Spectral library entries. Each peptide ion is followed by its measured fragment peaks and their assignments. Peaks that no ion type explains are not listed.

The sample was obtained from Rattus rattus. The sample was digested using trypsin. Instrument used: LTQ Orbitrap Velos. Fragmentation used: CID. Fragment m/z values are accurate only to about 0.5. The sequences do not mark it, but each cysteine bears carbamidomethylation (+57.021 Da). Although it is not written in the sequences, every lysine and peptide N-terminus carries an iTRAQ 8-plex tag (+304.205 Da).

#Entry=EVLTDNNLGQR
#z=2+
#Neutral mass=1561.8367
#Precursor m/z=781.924
    434.32 <6929> [b1]
    435.30 <761> [b1 13C]
    505.34 <1190> [a2]
    533.32 <4234> [b2]
    534.31 <767> [b2 13C]
    646.47 <2662> [b3]
    647.50 <701> [b3 13C]
    684.45 <1153> [y6-17]
    701.41 <9999> [y6]
    702.45 <2995> [y6 13C]
    747.56 <768> [b4]
    816.48 <1726> [y7]
    862.55 <5342> [b5]
    863.55 <1413> [b5 13C]
    917.56 <5127> [y8]
    918.56 <1736> [y8 13C]
    976.69 <1043> [b6]
    1030.59 <6277> [y9]
    1031.59 <2780> [y9 13C]
    1090.65 <610> [b7]
    1129.66 <6319> [y10]
    1130.63 <3064> [y10 13C]
    1203.60 <655> [b8]
Reliability: almost certain, 99%

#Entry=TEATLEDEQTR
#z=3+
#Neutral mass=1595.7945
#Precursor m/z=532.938
    401.89 <6454> [b5-18^2]
    404.27 <2518> [y3]
    466.34 <1405> [b6-18^2]
    475.44 <3000> [b6^2]
    496.49 <1893> [y8^2]
    535.33 <1912> [b2]
    606.36 <3327> [b3]
    630.36 <3315> [y5-18]
    648.38 <6948> [y5]
    649.39 <1670> [y5 13C]
    689.48 <3339> [b4-18]
    707.50 <4738> [b4]
    711.98 <2510> [b10^2]
    777.45 <9999> [y6]
    778.45 <2769> [y6 13C]
    820.55 <2684> [b5]
    821.57 <1635> [b5 13C]
Reliability: almost certain, 99%

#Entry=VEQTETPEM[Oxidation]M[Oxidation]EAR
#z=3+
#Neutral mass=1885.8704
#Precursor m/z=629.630
    246.19 <1006> [y2]
    381.86 <1116> [b4^2]
    404.39 <2524> [b1]
    446.44 <746> [b5^2]
    448.41 <9999> [y7^2]
    487.92 <1986> [b6-18^2]
    496.93 <4538> [b6^2]
    498.83 <5649> [y8^2]
    522.34 <1307> [y4]
    533.32 <1992> [b2]
    536.47 <856> [b7-18^2]
    545.45 <1171> [b7^2]
    563.56 <768> [y9^2]
    661.40 <2863> [b3]
    669.26 <1312> [y5]
    744.55 <678> [b4-18]
    762.50 <1131> [b4]
    798.42 <1146> [y6]
    812.48 <684> [b11-18^2]
    857.19 <962> [b12^2]
    891.56 <2763> [b5]
    892.52 <803> [b5 13C]
    895.43 <4692> [y7]
    896.46 <1983> [y7 13C]
    992.59 <2359> [b6]
    993.66 <1011> [b6 13C]
    996.46 <1600> [y8]
    997.50 <843> [y8 13C]
Reliability: almost certain, 99%

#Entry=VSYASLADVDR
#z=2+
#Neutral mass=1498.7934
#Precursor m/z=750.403
    376.39 <1196> [a1]
    389.33 <3232> [y3]
    404.38 <4873> [b1]
    473.34 <1205> [b2-18]
    491.39 <845> [b2]
    504.30 <709> [y4]
    575.33 <685> [y5]
    636.48 <941> [b3-18]
    654.47 <1086> [b3]
    725.49 <1675> [b4]
    775.52 <2009> [y7]
    776.53 <789> [y7 13C]
    794.55 <836> [b5-18]
    846.56 <2544> [y8]
    847.57 <1023> [y8 13C]
    907.63 <731> [b6-18]
    925.72 <681> [b6]
    996.69 <976> [b7]
    1009.58 <2251> [y9]
    1010.56 <1040> [y9 13C]
    1096.58 <9999> [y10]
    1097.56 <4572> [y10 13C]
    1111.68 <3115> [b8]
    1112.65 <1505> [b8 13C]
    1325.70 <1680> [b10]
    1326.70 <803> [b10 13C]
Reliability: almost certain, 99%

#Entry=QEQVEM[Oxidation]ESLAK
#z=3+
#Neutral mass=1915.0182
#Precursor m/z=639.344
    433.34 <1263> [b1]
    451.38 <4553> [y1]
    452.34 <501> [y1 13C]
    522.35 <9999> [y2]
    523.31 <1495> [y2 13C]
    533.34 <1176> [b6^2]
    562.33 <738> [b2]
    597.95 <2245> [b7^2]
    641.50 <485> [b8^2]
    689.05 <7016> [b9-18^2]
    698.00 <675> [b9^2]
    722.49 <630> [y4]
    733.59 <2739> [b10^2 or y10-18^2]
    789.48 <1982> [b4]
    790.48 <584> [b4 13C]
    918.53 <1904> [b5]
    919.55 <641> [b5 13C]
    1263.57 <875> [b8-18]
    1264.54 <425> [b8-18 13C]
Reliability: almost certain, 99%

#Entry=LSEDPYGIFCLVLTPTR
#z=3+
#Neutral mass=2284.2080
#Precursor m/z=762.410
    373.30 <2961> [y3]
    418.38 <1084> [b1]
    474.29 <8202> [y4]
    475.31 <1692> [y4 13C]
    505.35 <484> [b2]
    569.36 <3496> [y5-18]
    570.31 <574> [y5-18 13C]
    587.41 <2658> [y5]
    588.37 <660> [y5 13C]
    590.45 <2160> [b8^2]
    634.47 <456> [b3]
    664.08 <1749> [b9^2]
    668.48 <2717> [y6-18]
    669.51 <1059> [y6-18 13C]
    686.45 <1224> [y6]
    799.64 <533> [y7]
    800.71 <3654> [b11^2]
    850.29 <9999> [b12^2]
    906.83 <9496> [b13^2]
    948.02 <471> [b14-18^2]
    957.36 <6835> [b14^2]
    1009.69 <1177> [b6]
    1066.60 <2363> [b7]
    1067.70 <828> [b7 13C]
    1179.66 <3755> [b8]
    1180.62 <1411> [b8 13C]
    1326.64 <915> [b9]
Reliability: almost certain, 99%